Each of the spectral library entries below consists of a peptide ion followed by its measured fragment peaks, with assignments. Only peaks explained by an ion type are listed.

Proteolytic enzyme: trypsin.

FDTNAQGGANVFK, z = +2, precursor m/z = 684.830
<peaks>
#1 (120.081, 100) = imm(F)
#2 (235.108, 21) = a2
#3 (263.103, 39) = b2
#4 (287.134, 12) = int. TNA
#5 (294.179, 32) = y2
#6 (331.125, 5) = int. DTN
#7 (346.143, 7) = b3-H2O
#8 (364.150, 10) = b3
#9 (393.251, 7) = y3
#10 (507.293, 11) = y4
#11 (549.229, 15) = b5
#12 (578.326, 5) = y5
#13 (635.350, 17) = y6
#14 (692.373, 86) = y7
#15 (803.407, 42) = y8-NH3
#16 (820.432, 34) = y8
#17 (874.440, 6) = y9-NH3
#18 (891.469, 44) = y9
#19 (988.486, 6) = y10-NH3
#20 (1005.513, 21) = y10
#21 (1089.535, 6) = y11-NH3
#22 (1106.565, 16) = y11
#23 (1204.571, 5) = y12-NH3
#24 (1221.584, 11) = y12
</peaks>
Posterior probability: 99%